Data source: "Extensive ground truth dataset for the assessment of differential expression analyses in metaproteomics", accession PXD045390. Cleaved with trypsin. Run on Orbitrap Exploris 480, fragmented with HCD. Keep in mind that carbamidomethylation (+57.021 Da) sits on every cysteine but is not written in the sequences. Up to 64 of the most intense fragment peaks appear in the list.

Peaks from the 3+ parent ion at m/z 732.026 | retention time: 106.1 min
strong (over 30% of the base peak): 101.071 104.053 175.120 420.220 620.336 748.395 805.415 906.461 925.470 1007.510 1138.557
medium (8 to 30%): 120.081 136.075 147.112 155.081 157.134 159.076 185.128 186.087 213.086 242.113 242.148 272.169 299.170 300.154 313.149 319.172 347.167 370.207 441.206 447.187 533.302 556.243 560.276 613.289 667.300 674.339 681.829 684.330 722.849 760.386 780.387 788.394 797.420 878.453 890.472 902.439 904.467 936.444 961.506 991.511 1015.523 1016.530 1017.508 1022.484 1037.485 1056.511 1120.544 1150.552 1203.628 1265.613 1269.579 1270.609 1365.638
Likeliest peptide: LANAQDALQMMTTGQSLTGSR (prob. 0.99)
PTMs: none; Elemental formula: C88H152N28O33S2; Share of listed intensity explained: 67%; Bond coverage: 17 of 20; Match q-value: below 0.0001; Observed mass: 2193.056 Da
Fragment assignments: 101.071 [immonium Q]; 104.053 [immonium M]; 157.134 [a2]; 159.076 [int(TG)]; 175.120 [y1]; 185.128 [b2]; 186.087 [int(AN)]; 242.148 [int(LQ)]; 299.170 [b3]; 300.154 [int(DAL)]; 319.172 [y3]; 370.207 [b4]; 420.220 [y4]; 533.302 [y5]; 613.289 [b6]; 620.336 [y6]; 667.300 [b7-NH3]; 684.330 [b7]; 748.395 [y7]; 780.387 [b8-NH3]; 788.394 [y8-NH3]; 797.420 [b8]; 805.415 [y8]; 906.461 [y9]; 925.470 [b9]; 1007.510 [y10]; 1056.511 [b10]; 1120.544 [y11-H2O]; 1138.557 [y11]; 1269.579 [y12]